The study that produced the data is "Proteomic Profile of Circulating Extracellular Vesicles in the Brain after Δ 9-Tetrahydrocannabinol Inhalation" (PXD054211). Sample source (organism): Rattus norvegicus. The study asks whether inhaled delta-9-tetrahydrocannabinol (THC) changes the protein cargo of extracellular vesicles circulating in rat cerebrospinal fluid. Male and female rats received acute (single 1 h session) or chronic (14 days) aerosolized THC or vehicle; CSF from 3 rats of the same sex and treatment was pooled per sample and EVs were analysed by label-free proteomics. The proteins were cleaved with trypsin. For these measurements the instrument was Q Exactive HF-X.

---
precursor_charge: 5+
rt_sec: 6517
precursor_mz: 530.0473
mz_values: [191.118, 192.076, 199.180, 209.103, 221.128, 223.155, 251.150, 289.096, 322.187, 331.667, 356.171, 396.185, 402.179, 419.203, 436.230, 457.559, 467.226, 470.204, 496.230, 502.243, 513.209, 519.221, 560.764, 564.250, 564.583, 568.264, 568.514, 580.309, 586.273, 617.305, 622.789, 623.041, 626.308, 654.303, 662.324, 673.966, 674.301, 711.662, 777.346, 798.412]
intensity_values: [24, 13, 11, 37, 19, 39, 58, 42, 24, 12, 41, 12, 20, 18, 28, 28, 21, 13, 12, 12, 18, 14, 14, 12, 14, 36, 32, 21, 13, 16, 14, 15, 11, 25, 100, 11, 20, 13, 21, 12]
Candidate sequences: {"GTFAHLSELHC[Carbamidomethyl]DKLHVDPENFR with an aluminium ion in place of three protons (+23.958 Da); the site is not settled": "40%", "something else": "60%"}
Ions assigned: {"322.19": "y2+", "331.67": "y5++", "356.17": "internal FAH", "419.20": "y3-NH3+", "436.23": "y3+", "467.23": "internal HLSE", "496.23": "b5-H2O+", "519.22": "y8++", "564.25": "y13+++", "564.58": "y13+++ isotope", "662.32": "y5+", "673.97": "y16+++", "674.30": "y16+++ isotope", "711.66": "y17+++", "777.35": "y12++"}